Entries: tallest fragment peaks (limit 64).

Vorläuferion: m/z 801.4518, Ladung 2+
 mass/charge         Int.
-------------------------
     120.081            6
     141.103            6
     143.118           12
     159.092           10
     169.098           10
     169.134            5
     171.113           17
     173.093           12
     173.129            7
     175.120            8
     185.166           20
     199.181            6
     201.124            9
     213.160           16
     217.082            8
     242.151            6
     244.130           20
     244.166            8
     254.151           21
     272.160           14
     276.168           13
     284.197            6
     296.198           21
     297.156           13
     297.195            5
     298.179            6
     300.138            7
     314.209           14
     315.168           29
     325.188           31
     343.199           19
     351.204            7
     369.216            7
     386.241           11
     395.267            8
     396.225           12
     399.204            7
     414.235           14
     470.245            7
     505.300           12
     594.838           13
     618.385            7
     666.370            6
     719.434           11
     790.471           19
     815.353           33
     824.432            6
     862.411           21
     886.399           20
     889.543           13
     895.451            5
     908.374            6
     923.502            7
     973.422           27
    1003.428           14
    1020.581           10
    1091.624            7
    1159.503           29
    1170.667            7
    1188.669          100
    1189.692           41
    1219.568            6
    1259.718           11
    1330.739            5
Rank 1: AVTAAPAMVATLGTVTK
Estimated confidence: 99%
Mods: none; Elemental formula: C70H124N18O22S; Calculated monoisotopic mass: 1600.8858 Da; Mass error: +2.0 ppm; Intensity explained: 51%; Backbone bonds with an ion: 11 of 16; Source protein: Serine/threonine-protein phosphatase 6 regulatory subunit 2 (PPP6R2, O75170); Residues: 933-949; Observed mass: 1600.889 Da
Peak identities: internal AP-CO = 141.10, a2 = 143.12, internal AP = 169.10, b2 = 171.11, internal TA = 173.09, internal VT-CO = 173.13, internal VT = 201.12, internal TAA = 244.13, a3 = 244.17, b3-H2O = 254.15, b3 = 272.16, internal PAM = 300.14, b4-H2O = 325.19, b4 = 343.20, a5 = 386.24, b5-H2O = 396.23, b5 = 414.24, internal PAMVA = 470.25, y5 = 505.30, y12 2+ = 594.84, y6 = 618.39, y7 = 719.43, y8 = 790.47, y9 = 889.54, y10 = 1020.58, y11 = 1091.62, y12-H2O = 1170.67, y12 = 1188.67, y13 = 1259.72, y14 = 1330.74

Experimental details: The sample was taken from Homo sapiens. The peptide ions were fragmented by HCD.